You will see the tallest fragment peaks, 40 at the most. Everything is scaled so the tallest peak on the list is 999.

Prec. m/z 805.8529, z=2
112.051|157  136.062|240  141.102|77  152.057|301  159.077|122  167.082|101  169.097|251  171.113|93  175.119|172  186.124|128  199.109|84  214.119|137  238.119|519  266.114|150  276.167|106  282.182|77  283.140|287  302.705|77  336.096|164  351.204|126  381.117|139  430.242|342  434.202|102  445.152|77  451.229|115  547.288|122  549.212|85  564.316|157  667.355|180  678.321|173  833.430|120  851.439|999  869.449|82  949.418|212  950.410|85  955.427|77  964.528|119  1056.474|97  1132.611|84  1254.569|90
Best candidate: NVS[Phospho]PALPSPAS[Phospho]PTGR
Estimated confidence: probable, 95%
PTMs: phosphorylation on S3 and phosphorylation on S11; Formula: C62H105N19O27P2; Matched intensity: 60%; Bond coverage: 6 of 14; Order not fixed by the main ion series: N1-V2, P4-A5, P7-S11, P12-G14
Assignments:
112.051|157[n/a]  136.062|240[n/a]  141.102|77[internal-PA-CO]  152.057|301[n/a]  159.077|122[internal-TG]  167.082|101[n/a]  169.097|251[internal-PA]  171.113|93[internal-PT-CO]  175.119|172[y1]  186.124|128[a2]  199.109|84[internal-PT]  214.119|137[b2]  238.119|519[n/a]  266.114|150[n/a]  276.167|106[n/a]  282.182|77[internal-PAL]  283.140|287[b3-H3PO4]  302.705|77[n/a]  336.096|164[internal-S[Phospho]PA]  351.204|126[n/a]  381.117|139[b3]  430.242|342[y4]  434.202|102[n/a]  445.152|77[n/a]  451.229|115[b5-H3PO4]  547.288|122[n/a]  549.212|85[b5]  564.316|157[b6-H3PO4]  667.355|180[y7-H3PO4]  678.321|173[n/a]  833.430|120[n/a]  851.439|999[y9-H3PO4]  869.449|82[n/a]  949.418|212[y9]  950.410|85[y9 13C]  955.427|77[n/a]  964.528|119[y10-H3PO4]  1056.474|97[n/a]  1132.611|84[y12-H3PO4]  1254.569|90[n/a]

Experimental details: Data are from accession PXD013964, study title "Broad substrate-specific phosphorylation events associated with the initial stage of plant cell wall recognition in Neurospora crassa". Organism(s): Neurospora crassa. Instrument = Q Exactive.